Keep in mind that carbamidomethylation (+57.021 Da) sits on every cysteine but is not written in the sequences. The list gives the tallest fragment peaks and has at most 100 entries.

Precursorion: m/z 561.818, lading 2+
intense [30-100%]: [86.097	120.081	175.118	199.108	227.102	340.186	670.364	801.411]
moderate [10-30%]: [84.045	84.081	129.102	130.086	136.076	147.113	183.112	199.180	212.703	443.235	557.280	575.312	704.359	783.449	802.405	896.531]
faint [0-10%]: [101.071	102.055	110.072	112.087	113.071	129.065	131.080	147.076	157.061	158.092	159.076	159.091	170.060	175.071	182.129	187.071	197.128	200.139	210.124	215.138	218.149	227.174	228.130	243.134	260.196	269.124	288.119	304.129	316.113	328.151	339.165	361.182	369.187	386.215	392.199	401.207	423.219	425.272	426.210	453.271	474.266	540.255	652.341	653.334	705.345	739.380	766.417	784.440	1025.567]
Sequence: PELIINGPGGR
Confidence: 99%
Modified residues: none
Monoisotopic mass: 1121.6193 Da
Intensity explained: 52%
Bonds covered: 8 of 10
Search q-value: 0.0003
Residues whose order the peaks leave open: P8-G10
Matched peaks: 227.102 = b2+, 199.108 = a2+, 340.186 = b3+, 670.364 = y7+, 175.118 = y1+, 86.097 = imm(L/I), 896.531 = y9+, 783.449 = y8+, 557.280 = y6+, 443.235 = y5+, 84.045 = imm(E-H2O), 199.180 = int(LI-CO), 1025.567 = y10+, 540.255 = y6-NH3+, 102.055 = imm(E), 426.210 = y5-NH3+, 158.092 = y1-NH3+, 653.334 = y7-NH3+, 386.215 = y4+, 112.087 = imm(R-NH3), 369.187 = y4-NH3+, 269.124 = int(NGP), 215.138 = int(EL-CO), 453.271 = b4+, 227.174 = int(LI), 243.134 = int(EL), 766.417 = y8-NH3+

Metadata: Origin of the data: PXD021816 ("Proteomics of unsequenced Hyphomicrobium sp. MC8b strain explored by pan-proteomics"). The biological material was derived from Hyphomicrobium sp. MC8b. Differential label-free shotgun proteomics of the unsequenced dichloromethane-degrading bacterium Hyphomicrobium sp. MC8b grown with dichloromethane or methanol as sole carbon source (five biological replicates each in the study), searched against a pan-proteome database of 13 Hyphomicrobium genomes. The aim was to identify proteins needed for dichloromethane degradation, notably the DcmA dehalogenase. Sample details: strain: MC8b; material: cells; medium: mineral minimal medium; time: exponential phase; genome: PRJEB40967. Digestion enzyme: trypsin. Measured on Q Exactive HF.